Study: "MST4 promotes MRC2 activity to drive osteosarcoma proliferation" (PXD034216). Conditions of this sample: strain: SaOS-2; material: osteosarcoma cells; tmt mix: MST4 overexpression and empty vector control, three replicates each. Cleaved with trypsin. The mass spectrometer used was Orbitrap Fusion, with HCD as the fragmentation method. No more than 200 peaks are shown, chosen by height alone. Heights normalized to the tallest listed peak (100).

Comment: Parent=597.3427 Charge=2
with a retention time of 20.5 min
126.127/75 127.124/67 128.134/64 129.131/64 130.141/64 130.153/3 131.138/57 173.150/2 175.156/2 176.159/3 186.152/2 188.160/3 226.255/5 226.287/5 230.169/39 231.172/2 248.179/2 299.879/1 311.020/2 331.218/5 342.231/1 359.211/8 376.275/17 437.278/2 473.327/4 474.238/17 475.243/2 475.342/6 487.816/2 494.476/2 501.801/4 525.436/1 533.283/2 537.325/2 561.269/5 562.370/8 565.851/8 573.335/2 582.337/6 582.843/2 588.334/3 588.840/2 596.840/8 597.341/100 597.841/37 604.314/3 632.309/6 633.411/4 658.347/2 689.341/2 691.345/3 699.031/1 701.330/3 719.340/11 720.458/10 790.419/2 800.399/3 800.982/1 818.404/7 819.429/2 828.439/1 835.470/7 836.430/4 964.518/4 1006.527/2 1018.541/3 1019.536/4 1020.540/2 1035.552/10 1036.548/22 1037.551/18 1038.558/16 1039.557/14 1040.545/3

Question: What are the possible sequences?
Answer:
1) [TMT6plex]-EDSASVK[TMT6plex] | very strong

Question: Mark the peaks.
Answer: 597.341: p++, 126.127: tag reporter, 127.124: tag reporter, 128.134: tag reporter, 130.141: tag reporter, 129.131: tag reporter, 131.138: tag reporter, 230.169: intact tag, 597.841: p++ 13C, 376.275: y(1), 474.238: b(2), 719.340: b(5), 562.370: y(3), 359.211: b(1), 818.404: b(6), 835.470: y(6), 475.342: y(2), 632.309: b(4), 561.269: b(3), 331.218: a(1), 633.411: y(4), 691.345: a(5), 800.399: b(6)-H2O, 588.334: p-H2O++, 604.314: a(4), 701.330: b(5)-H2O, 231.172: intact tag 13C, 475.243: b(2) 13C, 533.283: a(3), 588.840: p-H2O++ 13C

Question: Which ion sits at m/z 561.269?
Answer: For m/z 561.269, the assignment is b(3): the first 3 residues (EDS), charge 1+.

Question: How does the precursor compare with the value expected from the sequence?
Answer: The calculated value is m/z 597.3425, and the resulting error is +0.3 ppm.

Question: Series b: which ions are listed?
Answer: b1, b2, b3, b4, b5 and b6.

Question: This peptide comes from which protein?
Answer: Synergin gamma (SYNRG, Q9UMZ2), residues 805 to 811.